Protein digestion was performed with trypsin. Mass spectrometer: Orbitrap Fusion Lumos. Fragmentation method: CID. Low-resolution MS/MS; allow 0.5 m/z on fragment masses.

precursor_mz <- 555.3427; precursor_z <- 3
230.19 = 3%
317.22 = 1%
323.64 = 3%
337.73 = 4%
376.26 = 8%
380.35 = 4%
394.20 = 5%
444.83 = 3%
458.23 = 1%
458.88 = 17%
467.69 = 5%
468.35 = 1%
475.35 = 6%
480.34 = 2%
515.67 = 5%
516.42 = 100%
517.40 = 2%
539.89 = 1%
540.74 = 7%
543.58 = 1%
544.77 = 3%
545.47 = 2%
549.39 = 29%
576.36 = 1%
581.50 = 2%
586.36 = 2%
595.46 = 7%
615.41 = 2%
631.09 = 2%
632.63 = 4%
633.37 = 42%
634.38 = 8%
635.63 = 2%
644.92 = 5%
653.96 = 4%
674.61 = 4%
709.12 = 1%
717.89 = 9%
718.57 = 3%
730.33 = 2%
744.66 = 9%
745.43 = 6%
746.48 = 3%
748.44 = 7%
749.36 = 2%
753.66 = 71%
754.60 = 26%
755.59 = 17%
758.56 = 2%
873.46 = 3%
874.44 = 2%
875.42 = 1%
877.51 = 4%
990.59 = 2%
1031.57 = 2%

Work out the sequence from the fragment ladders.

The precursor is at m/z 555.3427, its charge is 3+, and its neutral mass is 1663.006 Da.

Beginning at water plus a proton (19.018), read the y ions from the C-terminus:
y1 376.26: +357.24 = K(+229.16)
y2 475.35: +99.09 = V
y3 576.36: +101.01 = T
y4 633.37: +57.01 = G
y5 748.44: +115.07 = D
y6 877.51: +129.07 = E
y7 990.59: +113.08 = L/I
The gap from the last y ion to the whole peptide (MH+) is 673.42, which corresponds to a mass that would fit K(+229.16) + S, after taking off the terminal +229.16

b ladder, read from the N-terminal end, beginning with a proton (1.007):
b1 317.22: +316.21 = S with the terminal +229.16
b? 1031.57: +714.35 = maybe K(+229.16) + K(+229.16)

From b 317.22, y 990.59 and the neutral mass: 357.21 = K(+229.16)

The spectrum is assigned to (+229.16)-SK(+229.16)IEDGTVK(+229.16), calculated mass 1663.012 Da. The steps do not tell L from I, so the letters chosen there are not shown by the ladders.

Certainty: secure
Fragment matches:
317.22: b1+
337.73: b2++
376.26: y1+
458.88: b4++
475.35: y2+
516.42: b5++
544.77: b6++
549.39: precursor-H2O+++
576.36: y3+
595.46: b7++
615.41: y4-H2O+
633.37: y4+
634.38: y4+ 13C
644.92: b8++
748.44: y5+
749.36: y5+ 13C
877.51: y6+
990.59: y7+
1031.57: b5+